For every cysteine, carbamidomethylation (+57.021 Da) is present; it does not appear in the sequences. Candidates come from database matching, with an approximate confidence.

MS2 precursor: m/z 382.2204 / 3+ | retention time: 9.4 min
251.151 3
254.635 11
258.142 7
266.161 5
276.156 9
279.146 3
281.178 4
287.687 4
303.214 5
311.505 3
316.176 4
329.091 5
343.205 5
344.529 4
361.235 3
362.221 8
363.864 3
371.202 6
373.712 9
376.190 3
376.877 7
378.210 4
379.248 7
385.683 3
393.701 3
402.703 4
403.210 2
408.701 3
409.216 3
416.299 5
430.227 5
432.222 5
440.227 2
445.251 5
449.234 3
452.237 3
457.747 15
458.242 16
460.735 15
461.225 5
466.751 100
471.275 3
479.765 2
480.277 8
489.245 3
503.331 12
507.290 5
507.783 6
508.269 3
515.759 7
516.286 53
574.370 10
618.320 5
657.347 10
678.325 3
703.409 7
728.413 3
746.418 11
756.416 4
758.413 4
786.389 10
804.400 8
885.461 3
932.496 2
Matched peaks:
  466.75 y7(2+)
  516.29 y8(2+)
  458.24 y7-NH3(2+)
  457.75 y7-H2O(2+)
  746.42 y6
  276.16 y2
  373.71 y6(2+)
  362.22 b6-NH3(2+)
  258.14 y2-H2O
  618.32 y5
  344.53 y8(3+)
  311.51 y7(3+)
  932.50 y7
Proposed peptide: LVWKRGEEK
Certainty: near certain
Elemental formula: C52H85N15O14
Matched intensity: 49%
Neutral mass: 1143.639 Da
Order not fixed by the main ion series: R5-E7, E8-K9
Another precursor seems to contribute: KHIVQGCEASLKR, charge 4, m/z 382.21; its peaks: b2 266.16, y2 303.21, b3 379.25, y3 416.30, y4 503.33, y5 574.37, y6 703.41

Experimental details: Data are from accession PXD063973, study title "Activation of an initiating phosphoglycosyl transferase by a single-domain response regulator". Taxonomy: Myxococcus xanthus DK 1622. Sample details: strain: DK1622 background; material: cells. For digestion, trypsin was used. MS instrument: Orbitrap Exploris 480 | fragmentation: HCD.